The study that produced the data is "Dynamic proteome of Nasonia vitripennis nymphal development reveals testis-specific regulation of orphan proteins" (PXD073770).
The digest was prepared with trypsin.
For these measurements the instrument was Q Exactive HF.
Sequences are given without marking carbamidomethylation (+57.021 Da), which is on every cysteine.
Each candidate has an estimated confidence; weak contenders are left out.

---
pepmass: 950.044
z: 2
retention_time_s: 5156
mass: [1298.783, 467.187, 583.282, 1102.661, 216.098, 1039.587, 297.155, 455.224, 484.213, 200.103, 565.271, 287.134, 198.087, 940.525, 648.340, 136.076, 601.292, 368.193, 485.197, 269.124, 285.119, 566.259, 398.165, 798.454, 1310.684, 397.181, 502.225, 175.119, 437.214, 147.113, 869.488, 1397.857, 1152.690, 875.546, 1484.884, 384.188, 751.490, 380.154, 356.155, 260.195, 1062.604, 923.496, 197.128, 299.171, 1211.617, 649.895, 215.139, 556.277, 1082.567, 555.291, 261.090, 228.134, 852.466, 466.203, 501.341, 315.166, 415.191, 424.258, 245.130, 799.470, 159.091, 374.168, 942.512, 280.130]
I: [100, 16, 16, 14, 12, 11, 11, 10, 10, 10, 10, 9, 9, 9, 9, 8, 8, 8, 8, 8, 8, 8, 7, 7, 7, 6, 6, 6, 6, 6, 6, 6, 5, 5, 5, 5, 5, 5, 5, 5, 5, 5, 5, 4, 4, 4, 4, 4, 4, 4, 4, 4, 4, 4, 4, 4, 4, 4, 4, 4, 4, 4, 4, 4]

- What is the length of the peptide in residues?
  Residue count: 19.

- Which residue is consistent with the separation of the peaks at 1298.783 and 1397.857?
  The gap amounts to 99.074; the matching residue is valine (V) at residue mass 99.068.

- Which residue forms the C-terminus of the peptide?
  Lysine (K)

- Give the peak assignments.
  147.113 is y(1); 260.195 is y(2); 501.341 is y(5); 1102.661 is y(11); 1298.783 is y(13); 649.895 is y(13)++; 1397.857 is y(14); 1484.884 is y(15); 200.103 is b(2); 287.134 is b(3); 415.191 is b(4); 502.225 is b(5); 601.292 is b(6); 798.454 is y(16)-NH3++; 269.124 is b(3)-H2O; 397.181 is b(4)-H2O; 398.165 is b(4)-NH3; 484.213 is b(5)-H2O; 485.197 is b(5)-NH3; 583.282 is b(6)-H2O; 197.128 is int VP; 198.087 is int SQ-H2O; 216.098 is int SQ; 228.134 is int NL; 297.155 is int QSV-H2O; 299.171 is int NLA; 315.166 is int QSV; 374.168 is int ASQS; 424.258 is int PVGGI

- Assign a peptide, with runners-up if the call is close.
  QASQSVPVGGIFNLAAVLK
Confidence: 90%

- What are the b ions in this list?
  b2, b3, b4, b5 and b6.

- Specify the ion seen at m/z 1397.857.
  That's y(14) at m/z 1397.857, in other words the last 14 residues (VPVGGIFNLAAVLK), charge 1+.

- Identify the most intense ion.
  Assignment for m/z 1298.783: y(13), i.e. the last 13 residues (PVGGIFNLAAVLK), charge 1+.